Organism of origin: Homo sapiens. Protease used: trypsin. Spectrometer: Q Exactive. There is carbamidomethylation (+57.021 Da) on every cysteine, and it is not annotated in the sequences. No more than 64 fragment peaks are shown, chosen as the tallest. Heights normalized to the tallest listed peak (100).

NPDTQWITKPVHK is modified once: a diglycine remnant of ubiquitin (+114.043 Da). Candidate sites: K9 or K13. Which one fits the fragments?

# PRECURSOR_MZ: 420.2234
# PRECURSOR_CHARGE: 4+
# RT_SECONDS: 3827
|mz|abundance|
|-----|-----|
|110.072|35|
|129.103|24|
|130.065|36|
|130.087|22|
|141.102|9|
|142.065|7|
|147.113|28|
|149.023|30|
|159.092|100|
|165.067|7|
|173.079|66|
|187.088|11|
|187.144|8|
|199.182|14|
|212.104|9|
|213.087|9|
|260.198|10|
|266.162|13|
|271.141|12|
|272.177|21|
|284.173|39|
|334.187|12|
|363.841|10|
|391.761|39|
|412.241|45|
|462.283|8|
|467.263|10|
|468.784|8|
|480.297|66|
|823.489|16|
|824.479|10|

Localization to K9 is in line with y1 at 147.113, y2 at 284.173 and y4 at 480.297; localization to K13 is not. The modification is located at K9, i.e. NPDTQWITK(+114.04)PVHK.

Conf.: 0.99
Fragment ions:
mz,ion
110.072,H immonium
129.103,y1-H2O
130.087,y1-NH3
147.113,y1
159.092,W immonium
212.104,b2
213.087,internal-PD
266.162,y2-H2O
284.173,y2
334.187,internal-PVH
412.241,y6^2
462.283,y4-H2O
468.784,y7^2
480.297,y4
823.489,y6